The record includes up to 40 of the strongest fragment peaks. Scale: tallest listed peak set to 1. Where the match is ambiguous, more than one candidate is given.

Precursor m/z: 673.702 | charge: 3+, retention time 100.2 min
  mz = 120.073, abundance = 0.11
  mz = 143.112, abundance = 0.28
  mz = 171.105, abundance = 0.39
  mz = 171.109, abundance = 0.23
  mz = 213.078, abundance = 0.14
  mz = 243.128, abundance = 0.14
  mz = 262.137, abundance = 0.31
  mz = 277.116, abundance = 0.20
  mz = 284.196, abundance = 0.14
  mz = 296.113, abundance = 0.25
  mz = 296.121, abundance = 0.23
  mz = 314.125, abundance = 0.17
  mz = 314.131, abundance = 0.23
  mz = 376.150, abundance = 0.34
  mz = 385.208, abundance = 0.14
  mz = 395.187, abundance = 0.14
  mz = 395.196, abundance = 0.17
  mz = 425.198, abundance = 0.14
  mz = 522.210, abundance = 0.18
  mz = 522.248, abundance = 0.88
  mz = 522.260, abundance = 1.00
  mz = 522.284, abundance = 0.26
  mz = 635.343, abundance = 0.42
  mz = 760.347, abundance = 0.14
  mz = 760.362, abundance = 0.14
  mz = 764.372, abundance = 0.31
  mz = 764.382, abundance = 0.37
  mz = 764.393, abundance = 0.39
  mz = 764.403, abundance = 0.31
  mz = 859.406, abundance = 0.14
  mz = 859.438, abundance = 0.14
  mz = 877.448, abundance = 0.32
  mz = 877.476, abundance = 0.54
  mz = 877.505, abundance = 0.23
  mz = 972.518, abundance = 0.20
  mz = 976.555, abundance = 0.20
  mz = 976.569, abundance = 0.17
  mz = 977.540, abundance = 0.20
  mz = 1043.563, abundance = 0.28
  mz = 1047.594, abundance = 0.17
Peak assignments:
- 262.137: y2 +DK
- 425.198: y3 +Y
- 522.260: y4 +P
- 635.343: y5 +L
- 764.382: y6 +E
- 877.476: y7 +I
- 284.196: b3 +AVL
- 972.518: b9
- 859.438: y15-H2O++
- 376.150: PYD internal
Shortlist: {"AVLPDTVFEAVIELPYDK": 0.90}
Formula: C95H147N19O29 | Monoisotopic mass: 2018.0612 Da | Matched intensity: 34% | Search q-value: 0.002 | Protein's organism: Chlamydomonas reinhardtii | Measured neutral mass: 2018.084 Da | Peptide ends: one end was not made by the enzyme

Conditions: Source organism: Chlamydomonas reinhardtii. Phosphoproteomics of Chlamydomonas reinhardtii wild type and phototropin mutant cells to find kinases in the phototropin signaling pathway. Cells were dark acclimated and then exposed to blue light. The proteins were cleaved with trypsin. For these measurements the instrument was TripleTOF 5600.